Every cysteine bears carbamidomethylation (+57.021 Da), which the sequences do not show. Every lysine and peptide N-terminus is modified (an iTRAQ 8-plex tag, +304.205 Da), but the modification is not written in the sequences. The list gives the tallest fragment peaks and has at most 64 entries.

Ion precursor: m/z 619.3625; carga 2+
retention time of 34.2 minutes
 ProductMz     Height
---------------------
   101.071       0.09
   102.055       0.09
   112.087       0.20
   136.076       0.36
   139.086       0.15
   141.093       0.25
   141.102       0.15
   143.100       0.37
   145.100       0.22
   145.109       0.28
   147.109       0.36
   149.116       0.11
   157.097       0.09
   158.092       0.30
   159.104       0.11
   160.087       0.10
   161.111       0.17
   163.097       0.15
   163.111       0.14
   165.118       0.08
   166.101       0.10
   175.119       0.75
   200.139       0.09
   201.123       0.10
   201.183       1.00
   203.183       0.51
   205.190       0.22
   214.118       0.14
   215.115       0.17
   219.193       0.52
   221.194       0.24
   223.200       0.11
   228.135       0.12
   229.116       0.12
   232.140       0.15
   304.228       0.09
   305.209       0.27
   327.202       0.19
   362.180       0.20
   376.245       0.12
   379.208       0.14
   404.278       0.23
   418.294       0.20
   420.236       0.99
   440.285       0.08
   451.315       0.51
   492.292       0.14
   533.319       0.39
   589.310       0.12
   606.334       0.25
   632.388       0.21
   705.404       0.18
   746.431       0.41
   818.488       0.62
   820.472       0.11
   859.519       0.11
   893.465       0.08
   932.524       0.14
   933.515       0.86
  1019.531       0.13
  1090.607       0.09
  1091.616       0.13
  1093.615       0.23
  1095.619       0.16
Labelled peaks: 112.087 = imm R-NH3, 158.092 = y1-NH3, 175.119 = y1, 215.115 = y2-NH3, 232.140 = y2, 327.202 = internal-LVN, 362.180 = y3-NH3, 379.208 = y3, 420.236 = b1, 440.285 = internal-LVNL, 492.292 = y4, 533.319 = b2, 589.310 = y5-NH3, 606.334 = y5, 632.388 = b3, 705.404 = y6, 746.431 = b4, 818.488 = y7, 859.519 = b5
Candidate sequences:
  DLVNLFGR | very strong, 99%
Calculated mass: 1236.7133 Da
Error: -2.3 ppm
Intensity explained: 36%
Bond coverage: 7 of 7
Protein: 4-alpha-glucanotransferase (MAE_54130, B0JGG9)
Location: 491-498
Observed mass: 1236.710 Da
Stretches of unproven order: none

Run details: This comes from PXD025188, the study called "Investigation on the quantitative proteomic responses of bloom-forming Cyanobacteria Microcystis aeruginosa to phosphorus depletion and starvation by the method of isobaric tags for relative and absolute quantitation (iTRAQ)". Sample organism: Microcystis aeruginosa. The study asks how phosphorus limitation changes the proteome of the bloom-forming cyanobacterium Microcystis aeruginosa FACHB-905 and its microcystin production. Cultures were grown for 7 days at 5.4, 0.054 or 0 mg/L phosphorus, and biological replicates were combined in one 8-plex iTRAQ experiment. The runs are the 15 SCX fractions of that single labelled mixture. Conditions of this sample: strain: FACHB-905; material: cells; medium: BG-11 with varied phosphorus; time: 7 days; mixed conditions: phosphorus 5.4 mg/L (2 replicates), 0.054 mg/L (3 replicates), 0 mg/L (3 replicates); fraction: SCX fraction 5. The protease used was trypsin. For these measurements the instrument was Q Exactive HF and fragmentation was done by HCD.